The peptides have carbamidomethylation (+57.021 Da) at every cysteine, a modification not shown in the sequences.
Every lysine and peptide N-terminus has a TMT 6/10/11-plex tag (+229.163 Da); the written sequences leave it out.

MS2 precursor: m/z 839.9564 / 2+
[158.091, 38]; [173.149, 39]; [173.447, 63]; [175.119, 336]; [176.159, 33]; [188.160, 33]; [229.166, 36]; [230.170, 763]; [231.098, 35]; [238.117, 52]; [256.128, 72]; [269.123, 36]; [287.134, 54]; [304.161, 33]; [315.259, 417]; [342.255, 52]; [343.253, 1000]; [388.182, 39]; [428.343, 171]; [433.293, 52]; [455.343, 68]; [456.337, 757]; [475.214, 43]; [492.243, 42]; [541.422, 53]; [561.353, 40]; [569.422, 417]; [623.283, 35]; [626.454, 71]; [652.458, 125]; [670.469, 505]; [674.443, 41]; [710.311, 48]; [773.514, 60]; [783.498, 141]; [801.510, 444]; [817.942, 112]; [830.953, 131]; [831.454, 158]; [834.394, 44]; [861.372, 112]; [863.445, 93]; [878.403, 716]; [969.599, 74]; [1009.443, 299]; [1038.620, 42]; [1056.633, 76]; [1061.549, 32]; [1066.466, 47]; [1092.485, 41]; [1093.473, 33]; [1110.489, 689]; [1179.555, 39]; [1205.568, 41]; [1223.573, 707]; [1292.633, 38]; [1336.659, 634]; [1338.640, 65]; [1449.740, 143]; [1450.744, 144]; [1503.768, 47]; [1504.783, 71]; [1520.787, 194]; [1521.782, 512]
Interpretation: LIITMPASMSTER
Estimated confidence: very high, 99%
Chemical formula: C69[13C]4H128N17[15N]O22S2
Calculated mass: 1677.8997 Da
Intensity explained: 82%
Bonds covered: 10 of 12
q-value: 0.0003
Neutral mass: 1677.898 Da
Residues whose order the peaks leave open: P6-A7, S10-T11
What each peak is:
m/z 175.119: y1+
m/z 304.161: y2+
m/z 492.243: y4+
m/z 623.283: y5+
m/z 710.311: y6+
m/z 878.403: y8+
m/z 1009.443: y9+
m/z 1110.489: y10+
m/z 1223.573: y11+
m/z 1336.659: y12+
m/z 343.253: b1+
m/z 456.337: b2+
m/z 569.422: b3+
m/z 670.469: b4+
m/z 801.510: b5+
m/z 969.599: b7+
m/z 1056.633: b8+
m/z 1504.783: b12+
m/z 158.091: y1-NH3+
m/z 287.134: y2-NH3+
m/z 388.182: y3-NH3+
m/z 475.214: y4-NH3+
m/z 861.372: y8-NH3+
m/z 1092.485: y10-H2O+
m/z 1093.473: y10-NH3+
m/z 1205.568: y11-H2O+
m/z 652.458: b4-H2O+
m/z 783.498: b5-H2O+
m/z 1038.620: b8-H2O+
m/z 315.259: a1+
m/z 428.343: a2+
m/z 541.422: a3+
m/z 773.514: a5+
m/z 830.953: p-H2O++
m/z 231.098: TE internal
m/z 238.117: PAS-H2O internal
m/z 256.128: PAS internal
m/z 230.170: cleaved tag
m/z 831.454: p-H2O++ M+1

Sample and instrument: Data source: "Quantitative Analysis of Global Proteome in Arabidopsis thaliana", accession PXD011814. Source species: Arabidopsis thaliana. Conditions of this sample: material: seedling. Proteins were proteolysed with trypsin. Recorded with HCD fragmentation (instrument: Q Exactive).